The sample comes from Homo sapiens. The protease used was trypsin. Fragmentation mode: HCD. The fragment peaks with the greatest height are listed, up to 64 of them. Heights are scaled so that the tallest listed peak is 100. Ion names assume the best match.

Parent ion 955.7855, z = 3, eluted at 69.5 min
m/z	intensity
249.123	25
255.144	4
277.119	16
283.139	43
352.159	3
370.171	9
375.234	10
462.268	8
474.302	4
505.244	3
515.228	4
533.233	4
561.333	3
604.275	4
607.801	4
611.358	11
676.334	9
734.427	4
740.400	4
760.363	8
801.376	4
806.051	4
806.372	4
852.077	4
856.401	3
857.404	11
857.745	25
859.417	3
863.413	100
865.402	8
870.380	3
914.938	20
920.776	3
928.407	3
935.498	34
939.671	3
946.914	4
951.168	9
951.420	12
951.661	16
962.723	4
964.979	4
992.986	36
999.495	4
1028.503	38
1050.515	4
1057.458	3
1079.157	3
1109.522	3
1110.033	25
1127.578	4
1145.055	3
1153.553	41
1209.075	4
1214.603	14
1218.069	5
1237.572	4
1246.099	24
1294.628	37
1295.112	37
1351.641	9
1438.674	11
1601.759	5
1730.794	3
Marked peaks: 375.234 = y3 | 474.302 = y4 | 611.358 = y5 | 740.400 = y6 | 999.495 = y8 | 1127.578 = y9 | 1214.603 = y10 | 607.801 = y10++ | 1351.641 = y11 | 676.334 = y11++ | 1438.674 = y12 | 1601.759 = y13 | 801.376 = y13++ | 865.402 = y14++ | 914.938 = y15++ | 992.986 = y17++ | 1028.503 = y18++ | 1110.033 = y19++ | 1153.553 = y20++ | 1246.099 = y22++ | 1294.628 = y23++ | 863.413 = y23+++ | 277.119 = b2 | 856.401 = y14-H2O++ | 1145.055 = y20-NH3++ | 1209.075 = y21-NH3++ | 1237.572 = y22-NH3++ | 249.123 = a2 | 283.139 = internal PGQ | 370.171 = internal PGQS | 533.233 = internal PGQSY | 604.275 = internal PGQSYA
Assignment: FEPGQSYAGVVQYSHSQMQEHVSLR selected as M+1 90%
Formula: C125H186N36O40S
Calculated mass: 2863.3348 Da
Bonds covered: 18 of 24
From protein: Collagen alpha-1(VI) chain (COL6A1, P12109)
Location: 653-677
Species: Homo sapiens
Neutral mass: 2864.335 Da (M+1 peak)
Residues the ladder does not order: F1-E2, G4-Q5, G9-V10, M18-Q19, S23-R25